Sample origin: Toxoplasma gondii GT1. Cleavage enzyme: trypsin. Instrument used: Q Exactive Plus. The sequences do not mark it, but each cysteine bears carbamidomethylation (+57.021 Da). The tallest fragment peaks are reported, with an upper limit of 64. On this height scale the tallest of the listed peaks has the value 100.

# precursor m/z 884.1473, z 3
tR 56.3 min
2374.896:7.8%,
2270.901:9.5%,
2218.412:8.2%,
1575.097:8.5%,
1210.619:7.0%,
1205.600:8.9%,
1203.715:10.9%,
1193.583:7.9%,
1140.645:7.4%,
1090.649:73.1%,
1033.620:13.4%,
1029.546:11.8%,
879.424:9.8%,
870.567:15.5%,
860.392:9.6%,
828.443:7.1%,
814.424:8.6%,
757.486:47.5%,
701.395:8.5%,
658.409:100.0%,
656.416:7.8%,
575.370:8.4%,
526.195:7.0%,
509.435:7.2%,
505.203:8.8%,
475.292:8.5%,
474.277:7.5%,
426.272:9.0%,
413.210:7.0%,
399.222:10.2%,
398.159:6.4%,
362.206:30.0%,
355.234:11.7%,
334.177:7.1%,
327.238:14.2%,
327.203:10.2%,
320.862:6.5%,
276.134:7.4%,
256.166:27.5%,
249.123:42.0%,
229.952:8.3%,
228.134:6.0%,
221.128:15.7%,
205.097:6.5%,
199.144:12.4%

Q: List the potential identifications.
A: VVGVAFQGFDNAQNIGYIVPTTVIK (confidence 99%)

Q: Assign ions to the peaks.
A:
| m/z | ion |
|---|---|
| 658.41 | y6 |
| 757.49 | y7 |
| 870.57 | y8 |
| 1033.62 | y9 |
| 1090.65 | y10 |
| 1203.72 | y11 |
| 199.14 | b2 |
| 256.17 | b3 |
| 355.23 | b4 |
| 426.27 | b5 |
| 701.40 | b7 |
| 1205.60 | b12 |
| 327.24 | a4 |
| 205.10 | GF internal |
| 228.13 | NI internal |
| 276.13 | FQ internal |
| 327.20 | VGVA internal |
| 334.18 | IGY internal |
| 399.22 | VPTT internal |

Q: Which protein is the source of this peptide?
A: Serine protease (TGGT1_290840, S7W4F3), residues 579 to 603.

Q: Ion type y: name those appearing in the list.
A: y6, y7, y8, y9, y10 and y11.